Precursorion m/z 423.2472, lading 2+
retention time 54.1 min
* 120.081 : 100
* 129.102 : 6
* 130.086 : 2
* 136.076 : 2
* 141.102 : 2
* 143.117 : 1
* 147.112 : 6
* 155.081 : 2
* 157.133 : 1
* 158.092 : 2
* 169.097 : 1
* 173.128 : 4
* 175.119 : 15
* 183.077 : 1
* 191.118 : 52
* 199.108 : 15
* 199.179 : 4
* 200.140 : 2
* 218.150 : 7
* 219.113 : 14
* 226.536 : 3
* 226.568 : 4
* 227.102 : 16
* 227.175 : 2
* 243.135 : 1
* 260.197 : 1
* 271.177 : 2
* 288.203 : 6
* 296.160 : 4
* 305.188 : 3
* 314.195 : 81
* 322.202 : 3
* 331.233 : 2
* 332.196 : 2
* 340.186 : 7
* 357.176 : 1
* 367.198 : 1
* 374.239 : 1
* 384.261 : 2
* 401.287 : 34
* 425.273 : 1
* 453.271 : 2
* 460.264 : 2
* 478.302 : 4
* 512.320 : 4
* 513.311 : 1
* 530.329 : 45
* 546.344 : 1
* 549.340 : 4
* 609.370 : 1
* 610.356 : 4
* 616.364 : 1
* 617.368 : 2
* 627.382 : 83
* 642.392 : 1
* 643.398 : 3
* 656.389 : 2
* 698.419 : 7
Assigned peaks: {"175.12": "y1 +R", "288.20": "y2 +L", "401.29": "y3 +L", "530.33": "y4 +E", "627.38": "y5 +P", "314.20": "y5++", "698.42": "y6 +A", "219.11": "b2 +FA", "158.09": "y1-NH3", "271.18": "y2-NH3", "384.26": "y3-NH3", "512.32": "y4-H2O", "609.37": "y5-H2O", "610.36": "y5-NH3", "305.19": "y5-H2O++", "191.12": "a2", "141.10": "int(AP-CO)", "169.10": "int(AP)", "199.11": "int(PE-CO)", "199.18": "int(LL-CO)", "227.10": "int(PE)", "227.18": "int(LL)", "243.14": "int(EL)", "340.19": "int(PEL)", "453.27": "int(PELL)", "120.08": "imm F"}
Best hit: FAPELLR
Confidence: almost certain
Modifications: none | Elemental formula: C40H64N10O10 | Backbone bonds with an ion: 6 of 6 | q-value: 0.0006 | Stretches of unproven order: none

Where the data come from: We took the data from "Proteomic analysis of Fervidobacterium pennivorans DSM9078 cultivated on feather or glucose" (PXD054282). The sample was obtained from Fervidobacterium pennivorans DSM 9078. Sample details: strain: DSM 9078; genome: CP003260. Digested with trypsin. These spectra were measured on Orbitrap Exploris 480.